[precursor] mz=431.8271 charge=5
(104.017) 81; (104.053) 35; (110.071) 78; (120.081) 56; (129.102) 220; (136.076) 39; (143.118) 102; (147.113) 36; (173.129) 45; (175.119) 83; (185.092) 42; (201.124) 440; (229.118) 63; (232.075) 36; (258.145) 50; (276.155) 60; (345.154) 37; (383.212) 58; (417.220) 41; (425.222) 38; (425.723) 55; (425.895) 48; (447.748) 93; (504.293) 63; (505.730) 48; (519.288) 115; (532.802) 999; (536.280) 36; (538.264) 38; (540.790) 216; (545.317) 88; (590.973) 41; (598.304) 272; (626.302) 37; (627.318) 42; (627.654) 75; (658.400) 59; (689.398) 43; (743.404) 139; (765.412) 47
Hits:
#1 SGLQYKVVNKGGEEKFDEK, 60%
Ions assigned:
(104.017) 81 "unknown"; (104.053) 35 "unknown"; (110.071) 78 "unknown"; (120.081) 56 "immonium F"; (129.102) 220 "y1-H2O"; (136.076) 39 "immonium Y"; (143.118) 102 "unknown"; (147.113) 36 "y1"; (173.129) 45 "unknown"; (175.119) 83 "unknown"; (185.092) 42 "unknown"; (201.124) 440 "unknown"; (229.118) 63 "unknown"; (232.075) 36 "unknown"; (258.145) 50 "b3"; (276.155) 60 "y2"; (345.154) 37 "unknown"; (383.212) 58 "unknown"; (417.220) 41 "unknown"; (425.222) 38 "unknown"; (425.723) 55 "unknown"; (425.895) 48 "unknown"; (447.748) 93 "unknown"; (504.293) 63 "unknown"; (505.730) 48 "unknown"; (519.288) 115 "unknown"; (532.802) 999 "unknown"; (536.280) 36 "y14+++"; (538.264) 38 "unknown"; (540.790) 216 "unknown"; (545.317) 88 "unknown"; (590.973) 41 "unknown"; (598.304) 272 "unknown"; (626.302) 37 "unknown"; (627.318) 42 "b17+++"; (627.654) 75 "b17+++ isotope"; (658.400) 59 "unknown"; (689.398) 43 "unknown"; (743.404) 139 "unknown"; (765.412) 47 "unknown"

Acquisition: Sample species: Akkermansia muciniphila ATCC BAA-835. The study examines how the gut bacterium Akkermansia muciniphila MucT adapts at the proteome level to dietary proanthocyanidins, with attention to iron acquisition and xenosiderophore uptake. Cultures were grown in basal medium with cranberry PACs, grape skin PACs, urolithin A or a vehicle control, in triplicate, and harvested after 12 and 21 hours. Sample conditions: strain: MucT (ATCC BAA-835); material: cells; medium: basal medium; treatment: vehicle control; time: 21 h. Digestion of the proteins employed trypsin. Fragmentation was carried out by HCD, with Orbitrap Exploris 480 as the instrument.